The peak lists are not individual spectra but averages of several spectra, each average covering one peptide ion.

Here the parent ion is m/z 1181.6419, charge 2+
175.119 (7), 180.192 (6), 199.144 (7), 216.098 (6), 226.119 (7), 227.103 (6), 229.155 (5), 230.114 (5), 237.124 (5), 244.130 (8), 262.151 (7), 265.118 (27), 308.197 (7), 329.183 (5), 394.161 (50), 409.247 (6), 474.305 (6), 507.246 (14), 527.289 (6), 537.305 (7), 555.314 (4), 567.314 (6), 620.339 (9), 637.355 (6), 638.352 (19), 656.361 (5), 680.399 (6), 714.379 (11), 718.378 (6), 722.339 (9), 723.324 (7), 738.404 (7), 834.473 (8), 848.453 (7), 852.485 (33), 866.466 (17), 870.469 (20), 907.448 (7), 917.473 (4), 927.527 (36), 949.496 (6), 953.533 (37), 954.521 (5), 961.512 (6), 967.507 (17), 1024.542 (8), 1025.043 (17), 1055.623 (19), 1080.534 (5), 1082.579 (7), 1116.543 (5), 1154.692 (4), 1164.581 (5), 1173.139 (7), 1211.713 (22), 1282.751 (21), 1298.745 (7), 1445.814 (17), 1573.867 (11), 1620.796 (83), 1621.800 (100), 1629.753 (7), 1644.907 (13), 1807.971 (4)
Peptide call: VVIENYAQYAGVKPEQVLVSR
Confidence: near certain, 99%
Next best: none
PTMs: none
Chemical formula: C107H172N28O32
Calculated mass: 2361.2692 Da
Share of listed intensity explained: 26%
Bond coverage: 14 of 20
Residues whose order the peaks leave open: I3-E4, P14-V17, L18-V19
Labelled peaks:
- y1 +R, 175.12
- y2 +S, 262.15
- y4 +LV, 474.31
- y8, 927.53
- y9 +K, 1055.62
- y10 +V, 1154.69
- y11 +G, 1211.71
- y12 +A, 1282.75
- y13 +Y, 1445.81
- y14 +Q, 1573.87
- y15 +A, 1644.91
- y16 +Y, 1807.97
- y17^2 +N, 961.51
- y19^2 +IE, 1082.58
- b2 +VV, 199.14
- b5 +IEN, 555.31
- b6 +Y, 718.38
- b8 +AQ, 917.47
- b9 +Y, 1080.53
- b5-H2O, 537.31
- prec-NH3^2, 1173.14
- internal PEQVL, 567.31

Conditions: Sample organism: Escherichia coli. Dissociation method: HCD.